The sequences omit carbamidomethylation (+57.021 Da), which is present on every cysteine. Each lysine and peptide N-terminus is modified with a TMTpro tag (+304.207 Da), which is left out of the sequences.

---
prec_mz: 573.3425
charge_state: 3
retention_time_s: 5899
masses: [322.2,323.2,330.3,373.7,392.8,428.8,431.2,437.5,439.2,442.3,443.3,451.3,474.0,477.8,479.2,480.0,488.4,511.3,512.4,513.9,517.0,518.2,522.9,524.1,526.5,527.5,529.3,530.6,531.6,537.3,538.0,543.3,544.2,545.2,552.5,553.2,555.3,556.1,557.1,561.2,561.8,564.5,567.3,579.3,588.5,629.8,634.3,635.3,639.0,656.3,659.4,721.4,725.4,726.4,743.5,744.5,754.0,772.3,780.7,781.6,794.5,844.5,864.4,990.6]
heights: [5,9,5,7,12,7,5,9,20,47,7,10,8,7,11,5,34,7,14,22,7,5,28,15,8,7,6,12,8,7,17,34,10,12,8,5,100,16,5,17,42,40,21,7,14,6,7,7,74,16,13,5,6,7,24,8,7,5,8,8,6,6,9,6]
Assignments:
ion	m/z
y4	442.3
y5 +T	543.3
y6 +L	656.3
y7 +S	743.5
y8 +T	844.5
y10²⁺ +SQ	530.6
b4	659.4
b7²⁺ +SQT	488.4
b10²⁺ +SLT	639.0
y7-H2O	725.4
y7-NH3	726.4
b8-H2O²⁺	522.9
b3 or b9²⁺	588.5
y4 isotope	443.3
y5 isotope	544.2
y7 isotope	744.5
Likeliest peptide: AVLASQTSLTPLGR
Confidence in the match: very high, 99%
Elemental formula: C69[13C]7H133N19[15N]2O23; Monoisotopic mass: 1717.0059 Da; Protein match: Syntaxin-binding protein 4 (STXBP4, Q6ZWJ1); Residues: 456-469; Protein's organism: Homo sapiens; Measured neutral mass: 1717.006 Da; Residues whose order the peaks leave open: A1-A4, S5-Q6, P11-R14

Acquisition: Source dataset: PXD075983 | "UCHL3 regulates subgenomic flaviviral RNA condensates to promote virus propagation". The sample was sourced from Homo sapiens. Recorded for this sample: strain: HEK293; material: streptavidin pulldown of cell lysate; extract: biotinylated proteins (BASU proximity labelling, streptavidin enrichment); mixed conditions: ZIKV sfRNA-BoxB or control RNA motif, Zika virus or mock infection. The proteins had been digested by trypsin. How were the spectra acquired? On Q Exactive HF, using CID. The fragment scans are low resolution (about ±0.5 m/z).